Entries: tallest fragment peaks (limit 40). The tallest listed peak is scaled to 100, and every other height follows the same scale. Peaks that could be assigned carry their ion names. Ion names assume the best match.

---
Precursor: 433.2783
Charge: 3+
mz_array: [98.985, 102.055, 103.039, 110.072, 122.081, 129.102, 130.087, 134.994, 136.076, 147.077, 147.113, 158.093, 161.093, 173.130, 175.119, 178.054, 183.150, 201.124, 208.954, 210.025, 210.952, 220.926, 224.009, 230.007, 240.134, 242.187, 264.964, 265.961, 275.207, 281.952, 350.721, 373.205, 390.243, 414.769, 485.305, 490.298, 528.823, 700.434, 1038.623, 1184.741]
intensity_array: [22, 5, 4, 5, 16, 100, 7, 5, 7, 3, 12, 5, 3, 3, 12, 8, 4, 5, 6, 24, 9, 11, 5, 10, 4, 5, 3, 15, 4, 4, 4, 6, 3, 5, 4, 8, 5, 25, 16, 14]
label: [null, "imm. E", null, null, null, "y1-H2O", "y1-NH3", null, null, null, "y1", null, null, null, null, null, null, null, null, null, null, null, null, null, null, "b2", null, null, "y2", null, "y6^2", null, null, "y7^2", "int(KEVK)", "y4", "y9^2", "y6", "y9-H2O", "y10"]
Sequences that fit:
#1 IKEVKPISQKK	99%
Error: +0.1 ppm | Explained intensity: 51% | Bonds covered: 7 of 10 | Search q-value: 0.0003 | Protein match: Nuclear polyadenylated RNA-binding protein NAB2 (NAB2, P32505) | Protein's organism: Saccharomyces cerevisiae

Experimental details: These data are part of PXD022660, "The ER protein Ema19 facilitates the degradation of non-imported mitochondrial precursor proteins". The study covers Chlamydomonas reinhardtii and Saccharomyces cerevisiae. The study asks how the ER membrane protein Ema19 affects the fate of mitochondrial precursor proteins that fail to be imported in yeast. Experimental condition: material: cell lysate; medium: full medium with 2% glucose; extract: GFP-Trap co-immunoprecipitation, on-bead tryptic digest. Digestion enzyme: trypsin. Analysis was carried out on Q Exactive HF. Note that fragments of known charge are reported as if singly charged.